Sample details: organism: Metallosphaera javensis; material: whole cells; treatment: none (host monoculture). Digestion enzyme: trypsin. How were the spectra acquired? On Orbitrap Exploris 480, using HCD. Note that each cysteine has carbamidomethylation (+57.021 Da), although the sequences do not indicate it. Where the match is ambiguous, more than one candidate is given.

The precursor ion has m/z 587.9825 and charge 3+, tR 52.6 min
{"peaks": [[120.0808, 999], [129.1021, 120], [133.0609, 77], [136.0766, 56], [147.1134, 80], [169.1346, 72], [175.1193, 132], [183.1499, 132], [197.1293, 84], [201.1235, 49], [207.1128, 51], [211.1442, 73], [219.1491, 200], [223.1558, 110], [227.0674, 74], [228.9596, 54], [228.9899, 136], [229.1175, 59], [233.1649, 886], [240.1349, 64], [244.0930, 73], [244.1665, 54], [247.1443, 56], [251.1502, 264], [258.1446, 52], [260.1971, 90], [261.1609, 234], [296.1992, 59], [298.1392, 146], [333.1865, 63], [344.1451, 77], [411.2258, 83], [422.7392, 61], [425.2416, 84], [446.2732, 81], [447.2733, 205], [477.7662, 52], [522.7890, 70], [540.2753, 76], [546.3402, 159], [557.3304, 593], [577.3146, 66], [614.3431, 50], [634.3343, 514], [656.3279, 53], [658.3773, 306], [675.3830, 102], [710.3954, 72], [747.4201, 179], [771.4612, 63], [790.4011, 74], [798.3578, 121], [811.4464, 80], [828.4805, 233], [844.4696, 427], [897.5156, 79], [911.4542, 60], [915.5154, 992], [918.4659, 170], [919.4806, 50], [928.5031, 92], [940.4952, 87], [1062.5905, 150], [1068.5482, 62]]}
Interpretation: HLPVVEDQPLGMISAR
ID confidence: 99%
Modifications: none | Formula: C77H128N22O23S | Theoretical neutral mass: 1760.9243 Da | Error: +0.8 ppm | Explained intensity: 28% | Stretches of unproven order: H1-L2, P3-V4, S14-A15
Marked peaks: 175.1193 -> y1, 333.1865 -> y3, 446.2732 -> y4, 577.3146 -> y5, 634.3343 -> y6, 747.4201 -> y7, 844.4696 -> y8, 422.7392 -> y8++, 251.1502 -> b2, 447.2733 -> b4, 546.3402 -> b5, 675.3830 -> b6, 790.4011 -> b7, 918.4659 -> b8, 477.7662 -> y9-H2O++, 223.1558 -> a2, 296.1992 -> internal PVV, 344.1451 -> internal VED, 425.2416 -> internal PVVE